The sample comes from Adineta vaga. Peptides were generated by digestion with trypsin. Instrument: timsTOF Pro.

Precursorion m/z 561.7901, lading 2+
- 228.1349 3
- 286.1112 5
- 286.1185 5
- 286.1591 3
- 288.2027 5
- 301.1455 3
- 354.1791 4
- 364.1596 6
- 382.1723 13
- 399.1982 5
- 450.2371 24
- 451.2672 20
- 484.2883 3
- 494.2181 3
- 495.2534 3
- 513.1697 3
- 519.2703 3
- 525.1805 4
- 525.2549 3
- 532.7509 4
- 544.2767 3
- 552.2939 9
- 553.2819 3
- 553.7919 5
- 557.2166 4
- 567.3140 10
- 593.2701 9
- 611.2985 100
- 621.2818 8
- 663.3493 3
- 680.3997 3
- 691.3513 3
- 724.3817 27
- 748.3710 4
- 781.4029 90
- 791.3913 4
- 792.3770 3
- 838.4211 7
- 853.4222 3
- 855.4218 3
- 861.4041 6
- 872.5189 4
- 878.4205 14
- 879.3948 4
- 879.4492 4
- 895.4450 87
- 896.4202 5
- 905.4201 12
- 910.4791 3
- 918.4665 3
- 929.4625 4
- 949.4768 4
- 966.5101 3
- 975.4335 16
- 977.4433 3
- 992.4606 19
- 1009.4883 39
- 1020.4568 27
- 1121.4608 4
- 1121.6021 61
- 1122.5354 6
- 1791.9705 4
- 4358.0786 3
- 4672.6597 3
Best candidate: LNNGIC[Carbamidomethyl]YLR - 50% / INNGIC[Carbamidomethyl]YLR - 50%
Leucine and isoleucine cannot be told apart here.
Observed mass: 1121.566 Da
Explained peaks, taking the likeliest candidate:
228.1349	b(2)+
288.2027	y(2)+
354.1791	y(5)-NH3++
382.1723	b(4)-NH3+
399.1982	b(4)+
451.2672	y(3)+
495.2534	b(5)-NH3+
553.2819	precursor-NH3++
611.2985	y(4)+
724.3817	y(5)+
781.4029	y(6)+
878.4205	y(7)-NH3+
895.4450	y(7)+
992.4606	y(8)-NH3+
1009.4883	y(8)+